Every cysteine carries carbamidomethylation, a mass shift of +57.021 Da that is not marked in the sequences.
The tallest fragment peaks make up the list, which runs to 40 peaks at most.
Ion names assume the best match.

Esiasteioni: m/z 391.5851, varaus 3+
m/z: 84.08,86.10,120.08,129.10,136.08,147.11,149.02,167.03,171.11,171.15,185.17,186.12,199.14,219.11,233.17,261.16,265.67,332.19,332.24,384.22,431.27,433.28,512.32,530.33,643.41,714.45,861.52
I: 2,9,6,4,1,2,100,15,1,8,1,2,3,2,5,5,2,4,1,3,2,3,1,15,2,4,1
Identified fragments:
- 84.08: Imm-K-NH3
- 86.10: Imm-L/I
- 120.08: Imm-F
- 129.10: y1-H2O
- 147.11: y1
- 171.15: a2
- 199.14: b2
- 265.67: y5++
- 384.22: internal-PTGK
- 431.27: y8++
- 433.28: y4
- 512.32: b5-H2O
- 530.33: b5
- 643.41: b6
- 714.45: y7
- 861.52: y8
Best match: VVLFAIPTGKK (99%)
PTMs: none | Chemical formula: C57H97N13O13 | Mass error: +0.5 ppm | Explained intensity: 33% | Cleavages seen: 7 of 10 | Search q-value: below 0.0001 | Measured neutral mass: 1171.733 Da

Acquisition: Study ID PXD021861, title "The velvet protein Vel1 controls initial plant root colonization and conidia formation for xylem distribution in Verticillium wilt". Sample: Verticillium dahliae JR2. The study characterises the four velvet proteins of the plant-pathogenic fungus Verticillium dahliae (Vel1, Vel2, Vel3, Vos1) in development, secondary metabolism and tomato infection. For the proteomics part, GFP-tagged velvet proteins were affinity-purified from vegetative mycelium with GFP-Trap beads and compared with free GFP and wild-type controls to find interaction partners. Sample details: strain: JR2; material: mycelium; medium: potato dextrose medium; time: 72 h growth; extract: GFP-Trap affinity pull-down. Peptides were produced with trypsin as the protease. For these measurements the instrument was Q Exactive HF. Processing: isotope clusters collapsed and converted to charge 1; other peaks left as measured.